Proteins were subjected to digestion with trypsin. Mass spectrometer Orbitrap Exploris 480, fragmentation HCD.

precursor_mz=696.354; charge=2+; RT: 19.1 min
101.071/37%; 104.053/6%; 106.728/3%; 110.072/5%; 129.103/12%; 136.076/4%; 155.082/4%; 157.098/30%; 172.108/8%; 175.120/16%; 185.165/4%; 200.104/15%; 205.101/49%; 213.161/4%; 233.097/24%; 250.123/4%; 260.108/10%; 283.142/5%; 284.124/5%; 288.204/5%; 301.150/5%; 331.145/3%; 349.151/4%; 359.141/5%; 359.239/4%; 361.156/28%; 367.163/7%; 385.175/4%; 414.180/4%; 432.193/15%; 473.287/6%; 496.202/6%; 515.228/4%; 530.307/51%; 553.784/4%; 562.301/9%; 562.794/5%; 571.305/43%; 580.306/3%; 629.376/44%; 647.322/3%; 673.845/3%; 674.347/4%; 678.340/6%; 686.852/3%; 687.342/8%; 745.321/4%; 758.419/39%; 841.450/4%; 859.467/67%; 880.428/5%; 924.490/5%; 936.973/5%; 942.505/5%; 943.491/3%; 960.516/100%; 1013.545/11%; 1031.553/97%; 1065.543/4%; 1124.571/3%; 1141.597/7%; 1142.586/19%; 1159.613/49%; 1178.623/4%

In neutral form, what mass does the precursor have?
1390.693 Da, i.e. (m/z − 1.00728) × 2.

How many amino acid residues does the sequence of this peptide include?
The peptide has 13 residues.

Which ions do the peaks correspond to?
y(1) 175.12 | y(2) 288.20 | y(3) 359.24 | y(4) 473.29 | y(5) 530.31 | y(6) 629.38 | y(7) 758.42 | y(8) 859.47 | y(9) 960.52 | y(10) 1031.55 | y(11) 1159.61 | y(11)++ 580.31 | b(2) 233.10 | b(3) 361.16 | b(4) 432.19 | y(8)-H2O 841.45 | y(9)-H2O 942.51 | y(9)-NH3 943.49 | y(10)-H2O 1013.55 | y(11)-H2O 1141.60 | y(11)-NH3 1142.59 | y(11)-H2O++ 571.31 | b(4)-H2O 414.18 | b(5)-H2O 515.23 | b(7)-H2O 745.32 | a(2) 205.10 | p-H2O++ 687.34 | int VG-CO 129.10 | int VG 157.10 | int QA-CO 172.11 | int QA 200.10 | int MQ 260.11 | int QAT-H2O 283.14 | int QAT 301.15 | int MQA 331.15 | Imm-Q 101.07 | Imm-M 104.05

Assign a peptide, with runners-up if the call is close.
{"TMQATTEVGNAIR": "99%"}